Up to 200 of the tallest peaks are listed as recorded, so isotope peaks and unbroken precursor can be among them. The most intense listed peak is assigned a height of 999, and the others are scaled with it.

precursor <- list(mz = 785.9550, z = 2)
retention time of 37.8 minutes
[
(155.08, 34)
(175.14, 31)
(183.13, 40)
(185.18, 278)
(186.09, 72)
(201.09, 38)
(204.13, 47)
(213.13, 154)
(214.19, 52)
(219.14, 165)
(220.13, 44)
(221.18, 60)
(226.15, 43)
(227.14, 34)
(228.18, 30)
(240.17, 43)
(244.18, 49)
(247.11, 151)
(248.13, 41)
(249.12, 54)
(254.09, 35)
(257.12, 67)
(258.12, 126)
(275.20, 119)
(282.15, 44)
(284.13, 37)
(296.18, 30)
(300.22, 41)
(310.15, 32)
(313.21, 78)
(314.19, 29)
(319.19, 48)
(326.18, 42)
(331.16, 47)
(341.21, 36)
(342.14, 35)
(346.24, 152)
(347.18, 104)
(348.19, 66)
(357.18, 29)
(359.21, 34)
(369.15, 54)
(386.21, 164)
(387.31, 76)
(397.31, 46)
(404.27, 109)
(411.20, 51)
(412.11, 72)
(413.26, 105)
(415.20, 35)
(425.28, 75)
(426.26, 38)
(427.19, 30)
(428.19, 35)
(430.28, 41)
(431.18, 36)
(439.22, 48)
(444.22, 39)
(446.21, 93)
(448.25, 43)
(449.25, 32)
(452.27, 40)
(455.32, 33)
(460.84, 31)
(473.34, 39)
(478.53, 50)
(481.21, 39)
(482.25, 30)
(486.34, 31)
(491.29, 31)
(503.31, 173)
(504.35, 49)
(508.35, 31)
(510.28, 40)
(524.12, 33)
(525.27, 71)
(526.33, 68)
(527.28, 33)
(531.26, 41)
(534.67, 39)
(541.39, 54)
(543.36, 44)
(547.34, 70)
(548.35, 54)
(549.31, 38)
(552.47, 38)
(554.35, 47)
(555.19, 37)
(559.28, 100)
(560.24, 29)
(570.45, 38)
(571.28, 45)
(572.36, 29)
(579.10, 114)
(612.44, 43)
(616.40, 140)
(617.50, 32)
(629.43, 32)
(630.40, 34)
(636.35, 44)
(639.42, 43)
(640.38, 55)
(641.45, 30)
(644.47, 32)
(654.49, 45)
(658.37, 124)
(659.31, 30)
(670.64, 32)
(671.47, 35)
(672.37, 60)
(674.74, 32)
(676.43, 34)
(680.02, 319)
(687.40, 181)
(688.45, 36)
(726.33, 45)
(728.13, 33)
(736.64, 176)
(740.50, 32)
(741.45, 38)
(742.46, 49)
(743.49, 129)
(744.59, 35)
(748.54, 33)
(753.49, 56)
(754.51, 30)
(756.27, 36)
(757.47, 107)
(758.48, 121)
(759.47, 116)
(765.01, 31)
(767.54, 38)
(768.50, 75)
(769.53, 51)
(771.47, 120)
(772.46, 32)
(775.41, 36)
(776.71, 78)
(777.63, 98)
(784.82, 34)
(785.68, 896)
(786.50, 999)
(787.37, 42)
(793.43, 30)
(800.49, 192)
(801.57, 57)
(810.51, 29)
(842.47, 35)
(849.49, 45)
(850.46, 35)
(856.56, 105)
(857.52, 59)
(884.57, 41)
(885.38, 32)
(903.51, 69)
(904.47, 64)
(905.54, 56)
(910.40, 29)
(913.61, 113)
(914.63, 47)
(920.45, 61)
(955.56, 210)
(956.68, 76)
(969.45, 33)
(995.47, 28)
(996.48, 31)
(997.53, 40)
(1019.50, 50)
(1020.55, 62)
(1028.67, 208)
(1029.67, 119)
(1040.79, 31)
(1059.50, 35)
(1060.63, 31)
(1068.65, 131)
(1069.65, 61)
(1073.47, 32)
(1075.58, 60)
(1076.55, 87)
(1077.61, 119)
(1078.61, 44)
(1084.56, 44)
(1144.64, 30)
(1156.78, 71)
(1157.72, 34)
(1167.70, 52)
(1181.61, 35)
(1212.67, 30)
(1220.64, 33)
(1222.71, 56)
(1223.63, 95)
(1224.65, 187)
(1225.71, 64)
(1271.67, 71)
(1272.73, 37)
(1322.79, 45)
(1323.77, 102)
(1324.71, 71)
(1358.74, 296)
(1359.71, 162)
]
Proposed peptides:
  VISDKDILALVEQK - 99%
Calculated monoisotopic mass: 1569.8978 Da
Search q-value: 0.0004
Annotation: a2 (185.18), b2 (213.13), y2 (275.20), b3-H2O (282.15), b3 (300.22), y3-H2O or b7^2 (386.21), y3 (404.27), b4 (415.20), y4 (503.31), y4 iso1 (504.35), b5-H2O (525.27), b5 (543.36), y10^2 (579.10), y5 (616.40), y5 iso1 (617.50), a6 (630.40), b6-H2O (640.38), b6 (658.37), b6 iso1 (659.31), y12^2 (680.02), y6 (687.40), y6 iso1 (688.45), y13^2 (736.64), b7 (771.47), b7 iso1 (772.46), y7 (800.49), y7 iso1 (801.57), b8 (884.57), y8 (913.61), y8 iso1 (914.63), b9 (955.56), b9 iso1 (956.68), y9 (1028.67), y9 iso1 (1029.67), b10 (1068.65), b10 iso1 (1069.65), y10 (1156.78), y10 iso1 (1157.72), b11 (1167.70), y11 (1271.67), y11 iso1 (1272.73), y12 (1358.74), y12 iso1 (1359.71)

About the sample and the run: Conditions of this sample: organism: enrichment culture (Acetobacterium wieringae and Comamonas sp.); material: cells; medium: H2/bicarbonate minimal medium; treatment: no isoprene; time: 10 days. The peptides come from proteins digested with trypsin. Precursors were fragmented using HCD; instrument: Orbitrap Fusion Lumos. Low-resolution MS/MS; allow 0.5 m/z on fragment masses.